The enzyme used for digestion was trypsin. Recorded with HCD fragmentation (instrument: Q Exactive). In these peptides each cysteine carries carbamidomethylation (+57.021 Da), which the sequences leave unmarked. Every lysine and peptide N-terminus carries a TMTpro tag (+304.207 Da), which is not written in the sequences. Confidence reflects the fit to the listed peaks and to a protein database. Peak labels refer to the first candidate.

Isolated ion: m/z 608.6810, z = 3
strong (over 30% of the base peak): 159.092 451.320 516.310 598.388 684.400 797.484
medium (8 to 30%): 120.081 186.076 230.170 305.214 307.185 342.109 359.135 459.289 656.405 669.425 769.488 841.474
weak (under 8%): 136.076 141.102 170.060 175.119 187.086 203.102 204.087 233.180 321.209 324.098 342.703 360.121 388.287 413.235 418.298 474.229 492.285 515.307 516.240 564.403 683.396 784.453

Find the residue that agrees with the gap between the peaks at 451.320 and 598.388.
Between the peaks lies a gap of 147.068, matching phenylalanine (F), for which the residue mass is 147.068.

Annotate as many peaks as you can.
451.32 -> y1 | 598.39 -> y2 | 669.43 -> y3 | 784.45 -> y4 | 841.47 -> y5 | 459.29 -> b2 | 516.31 -> b3 | 684.40 -> b5 | 797.48 -> b6 | 656.41 -> a5 | 769.49 -> a6 | 359.14 -> internal WGD | 120.08 -> immonium F | 159.09 -> immonium W | 305.21 -> whole tag

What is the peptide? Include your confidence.
PGGPALWGDAFK [almost certain]

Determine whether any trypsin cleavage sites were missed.
No.

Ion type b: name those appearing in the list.
b2, b3, b5 and b6.